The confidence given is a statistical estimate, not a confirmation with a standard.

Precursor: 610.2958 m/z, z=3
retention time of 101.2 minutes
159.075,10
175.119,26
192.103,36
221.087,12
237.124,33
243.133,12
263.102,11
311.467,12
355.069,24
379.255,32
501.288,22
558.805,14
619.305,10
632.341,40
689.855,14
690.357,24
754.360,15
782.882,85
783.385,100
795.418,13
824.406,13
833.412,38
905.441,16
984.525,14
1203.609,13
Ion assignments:
- y1+, 175.119
- y6++, 379.255
- y8++, 501.288
- y9++, 558.805
- y10++, 632.341
- y11++, 689.855
- y12++, 754.360
- y13++, 782.882
- y14++, 833.412
- y14-H2O++, 824.406
- a2+, 237.124
- internal TG, 159.075
- internal DF, 263.102
- y13++ M+1, 783.385
Match: YTGEDFDEDLRTVLR (99%)
Chemical formula: C79H121N21O29 | Precursor error: +0.9 ppm | Intensity explained: 71% | Species: Mus musculus | Precursor neutral mass: 1827.866 Da | Order not fixed by the main ion series: E8-D9, L10-L14

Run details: Sample species: Mus musculus. Protease: trypsin. Instrument: Orbitrap Exploris 480, HCD.